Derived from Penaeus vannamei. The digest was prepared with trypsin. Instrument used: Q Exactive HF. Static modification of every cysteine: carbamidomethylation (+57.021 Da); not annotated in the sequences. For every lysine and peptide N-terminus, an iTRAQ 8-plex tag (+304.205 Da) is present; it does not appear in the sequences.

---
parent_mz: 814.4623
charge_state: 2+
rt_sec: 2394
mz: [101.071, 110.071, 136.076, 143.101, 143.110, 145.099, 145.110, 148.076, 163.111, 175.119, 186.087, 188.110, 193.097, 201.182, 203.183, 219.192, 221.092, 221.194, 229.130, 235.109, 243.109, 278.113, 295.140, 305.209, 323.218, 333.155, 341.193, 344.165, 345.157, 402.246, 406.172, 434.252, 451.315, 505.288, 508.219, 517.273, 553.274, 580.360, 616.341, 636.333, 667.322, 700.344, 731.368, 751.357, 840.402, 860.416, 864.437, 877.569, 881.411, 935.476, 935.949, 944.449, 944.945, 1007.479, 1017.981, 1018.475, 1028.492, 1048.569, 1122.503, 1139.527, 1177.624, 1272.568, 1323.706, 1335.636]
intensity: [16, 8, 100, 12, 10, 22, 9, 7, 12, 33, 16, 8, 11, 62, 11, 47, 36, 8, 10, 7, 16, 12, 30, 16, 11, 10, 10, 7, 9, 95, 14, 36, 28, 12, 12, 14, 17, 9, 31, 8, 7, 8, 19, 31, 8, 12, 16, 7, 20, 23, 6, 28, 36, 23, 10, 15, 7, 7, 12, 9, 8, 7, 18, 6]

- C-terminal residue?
  The residue is lysine (K).

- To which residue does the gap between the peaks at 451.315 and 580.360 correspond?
  The step is 129.045; glutamate (E) has residue mass 129.043 and matches it.

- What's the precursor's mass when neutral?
  The expression (m/z − 1.00728) × 2 evaluates to 1626.910 Da.

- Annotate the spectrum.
  cleaved tag at 305.209; b1 at 434.252; y1 at 451.315; b2 at 505.288; y2 at 580.360; b3 at 636.333; b4 at 751.357; b5 at 864.437; y5 at 877.569; b6 at 935.476; b7 at 1048.569; b8 at 1177.624

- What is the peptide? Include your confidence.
  * EAMDLALEK (0.99)